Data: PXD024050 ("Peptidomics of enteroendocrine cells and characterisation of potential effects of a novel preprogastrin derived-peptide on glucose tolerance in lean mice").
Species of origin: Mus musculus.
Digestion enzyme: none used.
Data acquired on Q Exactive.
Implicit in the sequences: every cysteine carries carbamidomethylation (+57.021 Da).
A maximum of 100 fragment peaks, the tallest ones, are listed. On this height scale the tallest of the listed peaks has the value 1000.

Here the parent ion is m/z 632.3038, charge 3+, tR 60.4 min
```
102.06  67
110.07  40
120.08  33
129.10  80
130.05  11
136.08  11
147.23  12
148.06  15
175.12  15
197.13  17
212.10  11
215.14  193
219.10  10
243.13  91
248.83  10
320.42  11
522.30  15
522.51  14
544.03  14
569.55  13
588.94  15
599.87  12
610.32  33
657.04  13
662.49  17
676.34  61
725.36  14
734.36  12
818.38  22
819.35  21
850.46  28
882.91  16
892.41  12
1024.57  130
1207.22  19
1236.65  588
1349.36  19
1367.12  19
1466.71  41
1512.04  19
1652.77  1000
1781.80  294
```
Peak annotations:
175.12 y1 +R
522.30 y4 +LSF
1024.57 y8
1236.65 y10 +PD
676.34 y11^2 +D
1466.71 y12 +D
1652.77 y14 +GE
1781.80 y15 +E
243.13 b2 +LE
850.46 y7-18
610.32 y10-17^2
818.38 y14-17^2
882.91 y15-17^2
215.14 a2
102.06 imm(E)
120.08 imm(F)
Call: LEGEDDPDRSMKLSFR
Confidence in the match: 99%
Also possible: -
Chemical formula: C79H127N23O29S | Monoisotopic mass: 1893.8891 Da | Error: +0.3 ppm | Intensity explained: 85% | Bond coverage: 8 of 15 | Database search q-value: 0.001 | Species: Mus musculus | Neutral mass: 1893.890 Da | Order not fixed by the main ion series: G3-E4, P7-D8, R9-K12, L13-F15